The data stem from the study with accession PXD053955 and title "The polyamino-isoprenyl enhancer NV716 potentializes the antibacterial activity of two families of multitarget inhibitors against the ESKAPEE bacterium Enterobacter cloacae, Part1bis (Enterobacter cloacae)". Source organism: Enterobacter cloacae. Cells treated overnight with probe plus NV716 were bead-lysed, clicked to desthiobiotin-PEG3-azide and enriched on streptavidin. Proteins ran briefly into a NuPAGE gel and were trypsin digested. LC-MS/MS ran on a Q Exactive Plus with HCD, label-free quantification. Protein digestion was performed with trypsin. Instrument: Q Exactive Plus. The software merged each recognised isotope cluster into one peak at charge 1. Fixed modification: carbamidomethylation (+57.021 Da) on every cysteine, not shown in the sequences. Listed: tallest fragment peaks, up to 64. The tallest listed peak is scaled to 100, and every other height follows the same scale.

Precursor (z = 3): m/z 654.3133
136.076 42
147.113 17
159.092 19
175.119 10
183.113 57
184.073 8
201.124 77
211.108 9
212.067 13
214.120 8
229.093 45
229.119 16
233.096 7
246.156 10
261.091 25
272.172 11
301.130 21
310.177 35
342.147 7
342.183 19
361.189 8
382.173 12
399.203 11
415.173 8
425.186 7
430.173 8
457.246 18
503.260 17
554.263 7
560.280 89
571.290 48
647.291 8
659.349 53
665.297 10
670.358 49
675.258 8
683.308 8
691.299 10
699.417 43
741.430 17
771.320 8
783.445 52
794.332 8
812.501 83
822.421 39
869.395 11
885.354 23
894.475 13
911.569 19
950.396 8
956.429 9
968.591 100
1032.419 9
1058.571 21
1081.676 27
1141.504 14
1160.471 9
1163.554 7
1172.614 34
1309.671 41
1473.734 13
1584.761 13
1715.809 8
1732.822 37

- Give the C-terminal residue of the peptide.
  Residue: lysine (K).

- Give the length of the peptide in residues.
  Residues: 15.

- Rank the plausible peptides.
  1) EVMEYHNFQLVNFYK: almost certain, 99%

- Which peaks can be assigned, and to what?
  136.076: imm. Y, 147.113: y1, 201.124: a2, 211.108: b2-H2O, 229.119: b2, 310.177: y2, 342.147: b3-H2O, 361.189: int VNF, 415.173: int YHN, 425.186: int NFY, 430.173: int EYH, 457.246: y3, 503.260: int NFQL, 554.263: y4-NH3, 571.290: y4, 670.358: y5, 771.320: b6-H2O, 783.445: y6, 885.354: b7-H2O, 894.475: y7-NH3, 1032.419: b8-H2O, 1058.571: y8, 1172.614: y9, 1309.671: y10, 1584.761: y12-NH3, 1715.809: y13-NH3, 1732.822: y13

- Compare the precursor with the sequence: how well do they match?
  The calculated m/z comes out at 654.3136, for an error of -0.4 ppm.